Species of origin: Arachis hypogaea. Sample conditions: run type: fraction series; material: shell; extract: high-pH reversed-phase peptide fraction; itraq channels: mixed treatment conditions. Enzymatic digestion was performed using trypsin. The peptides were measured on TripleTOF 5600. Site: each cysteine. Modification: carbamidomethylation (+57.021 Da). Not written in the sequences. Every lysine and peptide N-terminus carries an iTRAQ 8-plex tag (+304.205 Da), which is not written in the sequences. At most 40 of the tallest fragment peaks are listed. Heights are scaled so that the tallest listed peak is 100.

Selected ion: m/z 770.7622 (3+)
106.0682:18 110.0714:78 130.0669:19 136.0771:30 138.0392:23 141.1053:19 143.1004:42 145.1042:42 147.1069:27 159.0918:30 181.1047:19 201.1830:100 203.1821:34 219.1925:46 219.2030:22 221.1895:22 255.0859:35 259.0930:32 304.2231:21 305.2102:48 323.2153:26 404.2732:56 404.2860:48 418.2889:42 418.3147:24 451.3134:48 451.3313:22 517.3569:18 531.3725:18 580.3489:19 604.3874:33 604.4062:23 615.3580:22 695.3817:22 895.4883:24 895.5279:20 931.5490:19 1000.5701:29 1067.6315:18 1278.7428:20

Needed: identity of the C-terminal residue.
Lysine (K).

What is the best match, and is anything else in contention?
VLSPTESFIHSLDEK, probability 99%

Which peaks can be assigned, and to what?
  451.3134 y1
  695.3817 y3
  895.4883 y5
  404.2860 b1
  517.3569 b2
  604.4062 b3
  931.5490 b6
  1278.7428 b9
  1000.5701 b7-H2O
  110.0714 imm. H
  305.2102 intact tag

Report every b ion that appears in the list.
b1, b2, b3, b6 and b9.